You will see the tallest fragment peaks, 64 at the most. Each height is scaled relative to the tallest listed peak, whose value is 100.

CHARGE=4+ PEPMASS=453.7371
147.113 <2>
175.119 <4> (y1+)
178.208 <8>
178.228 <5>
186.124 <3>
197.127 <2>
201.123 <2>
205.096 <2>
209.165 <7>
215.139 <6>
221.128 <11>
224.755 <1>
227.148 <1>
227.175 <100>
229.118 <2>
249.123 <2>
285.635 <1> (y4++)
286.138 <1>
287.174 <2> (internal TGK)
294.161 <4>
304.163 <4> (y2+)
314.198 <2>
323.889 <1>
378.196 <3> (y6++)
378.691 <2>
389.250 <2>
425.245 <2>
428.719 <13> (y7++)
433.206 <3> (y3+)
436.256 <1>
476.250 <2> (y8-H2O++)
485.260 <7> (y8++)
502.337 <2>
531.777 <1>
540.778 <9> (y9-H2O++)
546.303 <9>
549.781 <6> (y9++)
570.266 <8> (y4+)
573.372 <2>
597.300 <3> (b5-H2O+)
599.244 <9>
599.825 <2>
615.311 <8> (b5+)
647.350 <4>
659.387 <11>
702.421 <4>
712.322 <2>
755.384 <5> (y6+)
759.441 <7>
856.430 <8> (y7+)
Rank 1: TK(gg)DGVVEITGKHEER, 99%
Precursor mass error: +1.1 ppm
Species: Homo sapiens

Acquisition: The origin of the sample is Homo sapiens. Sample conditions: strain: HEK293T; material: cells; genotype: mysterin RING finger mutant (H4014N) overexpression; extract: K-ε-GG ubiquitin remnant peptide enrichment. Peptides were generated by digestion with trypsin. Fragmentation: HCD; instrument: Orbitrap Fusion Lumos.